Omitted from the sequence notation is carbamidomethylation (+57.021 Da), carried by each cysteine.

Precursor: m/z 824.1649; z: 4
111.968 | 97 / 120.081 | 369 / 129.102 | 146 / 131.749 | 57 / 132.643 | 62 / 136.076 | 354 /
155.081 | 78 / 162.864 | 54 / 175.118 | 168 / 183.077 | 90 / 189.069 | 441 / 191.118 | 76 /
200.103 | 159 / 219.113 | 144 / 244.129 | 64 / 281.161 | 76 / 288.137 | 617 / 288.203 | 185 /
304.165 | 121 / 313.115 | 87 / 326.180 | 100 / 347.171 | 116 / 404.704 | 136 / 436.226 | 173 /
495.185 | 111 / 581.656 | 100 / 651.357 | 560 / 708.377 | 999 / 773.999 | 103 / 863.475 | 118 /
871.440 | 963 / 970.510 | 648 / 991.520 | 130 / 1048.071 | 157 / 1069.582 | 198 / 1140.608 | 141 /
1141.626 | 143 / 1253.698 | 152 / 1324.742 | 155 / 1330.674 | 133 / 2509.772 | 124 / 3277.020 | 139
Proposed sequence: MGVFAQADGSAYIEQGNTKALAVVYGPHEIR as its M+1 isotope
Match confidence: fairly confident
Bond coverage: 14 of 30 | Source protein: Exosome complex component RRP41 (EXOSC4, Q9NPD3) | Residues: 29-59 | Protein's organism: Homo sapiens | Measured neutral mass: 3292.630 Da (M+1 peak) | Stretches of unproven order: M1-G2, F4-Y12, E14-K19, P27-E29
Matched peaks: 120.081 (imm. F), 136.076 (imm. Y), 155.081 (internal-GP), 175.118 (y1), 189.069 (b2), 191.118 (internal-FA-CO), 200.103 (internal-AQ), 219.113 (internal-FA), 288.137 (b3), 288.203 (y2), 304.165 (internal-GVF), 326.180 (y5++), 347.171 (internal-FAQ), 436.226 (y7++), 651.357 (y5), 708.377 (y6), 871.440 (y7), 970.510 (y8), 991.520 (y18++), 1048.071 (y19++), 1069.582 (y9), 1140.608 (y10), 1253.698 (y11), 1324.742 (y12)

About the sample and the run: Sample organism: Homo sapiens. Digestion was done with trypsin. Fragmentation: HCD.